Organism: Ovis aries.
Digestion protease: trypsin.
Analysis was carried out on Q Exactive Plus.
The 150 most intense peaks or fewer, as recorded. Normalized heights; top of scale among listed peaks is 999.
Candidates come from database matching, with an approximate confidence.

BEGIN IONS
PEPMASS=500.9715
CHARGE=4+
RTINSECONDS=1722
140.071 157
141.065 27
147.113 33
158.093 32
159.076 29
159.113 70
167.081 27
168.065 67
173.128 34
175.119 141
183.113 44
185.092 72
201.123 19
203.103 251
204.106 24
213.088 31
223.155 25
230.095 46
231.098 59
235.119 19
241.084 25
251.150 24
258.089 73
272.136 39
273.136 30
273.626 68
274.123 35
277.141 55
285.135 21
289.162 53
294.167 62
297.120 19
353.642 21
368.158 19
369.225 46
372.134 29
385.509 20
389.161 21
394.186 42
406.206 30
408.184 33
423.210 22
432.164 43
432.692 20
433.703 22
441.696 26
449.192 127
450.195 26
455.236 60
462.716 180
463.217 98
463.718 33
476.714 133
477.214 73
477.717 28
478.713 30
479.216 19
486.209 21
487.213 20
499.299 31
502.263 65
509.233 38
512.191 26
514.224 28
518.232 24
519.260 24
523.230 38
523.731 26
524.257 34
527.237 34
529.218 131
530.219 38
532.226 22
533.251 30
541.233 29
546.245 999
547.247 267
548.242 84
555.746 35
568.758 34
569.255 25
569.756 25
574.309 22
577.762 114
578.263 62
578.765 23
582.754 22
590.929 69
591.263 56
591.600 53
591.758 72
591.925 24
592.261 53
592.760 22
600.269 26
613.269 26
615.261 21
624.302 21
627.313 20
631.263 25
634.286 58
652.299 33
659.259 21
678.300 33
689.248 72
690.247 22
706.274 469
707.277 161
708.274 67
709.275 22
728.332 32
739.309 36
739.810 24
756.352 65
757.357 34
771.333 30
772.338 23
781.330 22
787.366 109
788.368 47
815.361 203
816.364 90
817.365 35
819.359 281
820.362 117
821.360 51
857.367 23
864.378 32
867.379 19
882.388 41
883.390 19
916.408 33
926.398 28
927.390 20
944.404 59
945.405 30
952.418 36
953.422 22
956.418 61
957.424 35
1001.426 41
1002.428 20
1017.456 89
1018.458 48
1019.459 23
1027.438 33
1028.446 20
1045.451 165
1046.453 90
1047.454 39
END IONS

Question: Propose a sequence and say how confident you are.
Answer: TEHRPC[+57.0215]TYHLC[+57.0215]PC[+57.0215]NR
Confidence: secure

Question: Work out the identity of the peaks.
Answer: 158.093 -> y1-NH3, 175.119 -> y1, 203.103 -> a2, 204.106 -> a2 isotope, 213.088 -> b2-H2O, 223.155 -> internal HL-CO, 230.095 -> internal PC[+57.0215]-CO, 231.098 -> b2, 251.150 -> internal HL, 258.089 -> internal PC[+57.0215], 272.136 -> y2-NH3, 273.626 -> y4 2+, 274.123 -> internal LC[+57.0215], 289.162 -> y2, 294.167 -> internal HR, 353.642 -> y5 2+, 368.158 -> b3, 372.134 -> internal PC[+57.0215]N, 423.210 -> internal EHR, 432.164 -> y3-NH3, 432.692 -> b7-H2O 2+, 441.696 -> b7 2+, 449.192 -> y3, 450.195 -> y3 isotope, 478.713 -> y7 2+, 479.216 -> y7 2+ isotope, 514.224 -> b8-H2O 2+, 518.232 -> b12 3+, 523.230 -> b8 2+, 523.731 -> b8 2+ isotope, 524.257 -> b4, 529.218 -> y4-NH3, 530.219 -> y4-NH3 isotope, 546.245 -> y4, 547.247 -> y4 isotope, 582.754 -> b9-H2O 2+, 590.929 -> y13 3+, 591.263 -> y13 3+ isotope, 591.600 -> y13 3+ 2nd isotope, 591.758 -> b9 2+, 592.261 -> b9 2+ isotope, 592.760 -> b9 2+ 2nd isotope, 659.259 -> internal PC[+57.0215]TYH, 689.248 -> y5-NH3, 690.247 -> y5-NH3 isotope, 706.274 -> y5, 707.277 -> y5 isotope, 708.274 -> y5 2nd isotope, 709.275 -> y5 3rd isotope, 739.309 -> y11 2+, 739.810 -> y11 2+ isotope, 819.359 -> y6, 820.362 -> y6 isotope, 821.360 -> y6 2nd isotope, 864.378 -> b7-H2O, 882.388 -> b7, 883.390 -> b7 isotope, 956.418 -> y7, 957.424 -> y7 isotope, 1017.456 -> a8, 1018.458 -> a8 isotope, 1019.459 -> a8 2nd isotope, 1027.438 -> b8-H2O, 1028.446 -> b8-H2O isotope, 1045.451 -> b8, 1046.453 -> b8 isotope, 1047.454 -> b8 2nd isotope

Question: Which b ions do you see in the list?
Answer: b2, b3, b4, b7, b8, b9 and b12.

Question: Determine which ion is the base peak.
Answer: m/z 546.245 is y4: the last 4 residues (PCNR), charge 1+.